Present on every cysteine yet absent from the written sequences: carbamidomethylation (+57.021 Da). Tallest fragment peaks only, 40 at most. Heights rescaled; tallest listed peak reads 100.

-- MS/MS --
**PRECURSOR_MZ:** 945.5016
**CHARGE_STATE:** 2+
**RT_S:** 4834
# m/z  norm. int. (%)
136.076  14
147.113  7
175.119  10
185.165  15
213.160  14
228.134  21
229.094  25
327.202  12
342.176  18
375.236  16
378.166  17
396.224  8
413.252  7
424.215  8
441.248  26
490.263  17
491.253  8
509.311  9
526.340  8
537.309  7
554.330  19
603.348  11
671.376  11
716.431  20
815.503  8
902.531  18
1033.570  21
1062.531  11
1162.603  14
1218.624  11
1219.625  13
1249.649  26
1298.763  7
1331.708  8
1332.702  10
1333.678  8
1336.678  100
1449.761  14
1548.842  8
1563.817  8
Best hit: LVNNISSEMSVLIDSLR
Confidence: firm
Other possibilities: none found
Calculated mass: 1888.9928 Da | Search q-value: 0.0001 | Taxon: Psylliodes chrysocephalus | Neutral mass: 1888.989 Da
Fragment assignments: 175.119 [y1]; 185.165 [a2]; 213.160 [b2]; 228.134 [int(NI)]; 229.094 [int(NN)]; 327.202 [b3]; 342.176 [int(NNI)]; 375.236 [y3]; 413.252 [a4]; 424.215 [b4-NH3]; 441.248 [b4]; 490.263 [y4]; 537.309 [b5-NH3]; 554.330 [b5]; 603.348 [y5]; 716.431 [y6]; 815.503 [y7]; 902.531 [y8]; 1033.570 [y9]; 1162.603 [y10]; 1249.649 [y11]; 1336.678 [y12]; 1449.761 [y13]; 1563.817 [y14]

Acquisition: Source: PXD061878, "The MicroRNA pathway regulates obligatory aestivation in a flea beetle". Sampled organism(s): Psylliodes chrysocephalus. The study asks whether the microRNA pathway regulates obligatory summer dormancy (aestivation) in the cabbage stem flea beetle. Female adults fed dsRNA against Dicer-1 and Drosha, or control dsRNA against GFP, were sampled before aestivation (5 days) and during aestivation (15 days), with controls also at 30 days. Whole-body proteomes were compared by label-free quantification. Sample details: material: whole body, adult females (pool of 4). Proteolysis: trypsin. Fragmentation was carried out by HCD, with Q Exactive as the instrument.